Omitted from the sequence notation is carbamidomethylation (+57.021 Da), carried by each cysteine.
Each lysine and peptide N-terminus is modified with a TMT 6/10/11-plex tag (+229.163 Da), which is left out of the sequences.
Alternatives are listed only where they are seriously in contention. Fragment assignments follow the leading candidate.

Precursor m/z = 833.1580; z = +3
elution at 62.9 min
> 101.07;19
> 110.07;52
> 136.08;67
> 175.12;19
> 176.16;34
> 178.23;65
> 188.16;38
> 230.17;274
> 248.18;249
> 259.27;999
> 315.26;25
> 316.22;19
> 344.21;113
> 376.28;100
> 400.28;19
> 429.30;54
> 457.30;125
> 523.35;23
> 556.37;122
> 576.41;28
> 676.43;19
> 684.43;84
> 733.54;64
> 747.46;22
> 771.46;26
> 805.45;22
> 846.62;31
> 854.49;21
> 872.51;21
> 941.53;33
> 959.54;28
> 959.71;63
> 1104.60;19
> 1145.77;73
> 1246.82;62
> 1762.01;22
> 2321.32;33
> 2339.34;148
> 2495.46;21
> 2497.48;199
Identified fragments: y1 376.28, y2 733.54, y3 846.62, y4 959.71, y6 1145.77, y7 1246.82, b1 344.21, b2 457.30, b3 556.37, b4 684.43, b5 771.46, b6 872.51, b7 959.54, b6-H2O 854.49, b7-H2O 941.53, b8-H2O 1104.60, a1 316.22, a2 429.30, immonium Q 101.07, immonium Y 136.08, cleaved tag 230.17
Top candidate: NLVQSTSYQTGELIKK as its M+1 isotope
Confidence: 85%
Calculated mass: 2495.4568 Da; Intensity explained: 41%; From protein: Two-component system WalR/WalK regulatory protein YycH (yycH, Q794W0); Protein's organism: Bacillus subtilis; Order not fixed by the main ion series: Y8-Q9, G11-E12

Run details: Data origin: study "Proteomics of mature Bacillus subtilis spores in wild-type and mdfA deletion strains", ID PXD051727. The sample was taken from Bacillus subtilis PY79. Experimental condition: strain: PY79; material: mature spores; extract: high pH reversed-phase peptide fraction; fraction: 6. The protease used was trypsin. These spectra were measured on Orbitrap Fusion.